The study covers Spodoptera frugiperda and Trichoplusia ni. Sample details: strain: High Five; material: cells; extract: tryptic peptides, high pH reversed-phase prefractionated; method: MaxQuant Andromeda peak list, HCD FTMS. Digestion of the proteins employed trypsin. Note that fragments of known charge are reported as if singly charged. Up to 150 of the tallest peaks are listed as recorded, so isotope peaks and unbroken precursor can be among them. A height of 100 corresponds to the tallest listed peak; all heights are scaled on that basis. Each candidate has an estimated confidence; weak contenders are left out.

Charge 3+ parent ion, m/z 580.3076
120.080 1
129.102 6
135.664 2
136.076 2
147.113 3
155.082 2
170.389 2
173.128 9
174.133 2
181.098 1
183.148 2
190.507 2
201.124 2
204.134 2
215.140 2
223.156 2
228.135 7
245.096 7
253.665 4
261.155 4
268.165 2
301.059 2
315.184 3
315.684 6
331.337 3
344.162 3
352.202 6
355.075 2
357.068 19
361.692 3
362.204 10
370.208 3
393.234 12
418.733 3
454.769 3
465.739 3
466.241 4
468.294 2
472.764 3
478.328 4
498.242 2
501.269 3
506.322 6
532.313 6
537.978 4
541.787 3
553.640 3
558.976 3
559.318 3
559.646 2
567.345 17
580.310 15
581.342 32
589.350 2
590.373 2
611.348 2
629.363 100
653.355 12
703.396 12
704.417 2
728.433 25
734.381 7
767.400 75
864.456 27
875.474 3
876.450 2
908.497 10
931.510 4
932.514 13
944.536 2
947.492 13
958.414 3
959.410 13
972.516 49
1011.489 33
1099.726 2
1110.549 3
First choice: RVHLM(ox)NPM(ox)VPGLTGGK (confidence 0.99)
Mods: oxidation on M5 and oxidation on M8 | Elemental formula: C74H127N23O21S2 | Monoisotopic mass: 1737.9018 Da | Precursor mass error: -0.5 ppm | Matched intensity: 67% | Backbone bonds with an ion: 12 of 15 | Neutral mass: 1737.901 Da | Stretches of unproven order: R1-H3, G11-L12
Ion assignments:
- 120.080: b2-NH3^2+
- 129.102: y1-H2O
- 147.113: y1
- 155.082: PG internal
- 204.134: y2
- 215.140: LT internal
- 245.096: PM(ox) internal
- 253.665: b4^2+
- 261.155: y3
- 268.165: PGL internal
- 315.184: y7^2+
- 344.162: PM(ox)V internal
- 362.204: y4
- 393.234: b3
- 478.328: a4
- 498.242: PM(ox)VPG internal
- 506.322: b4
- 532.313: y6
- 558.976: precursor-CH4SO^3+
- 580.310: precursor^3+
- 611.348: y7-H2O
- 629.363: y7
- 653.355: b5
- 703.396: b6-CH4SO
- 728.433: y8
- 767.400: b6
- 864.456: b7
- 875.474: y9
- 947.492: b8-CH4SO
- 972.516: y10
- 1011.489: b8
- 1110.549: b9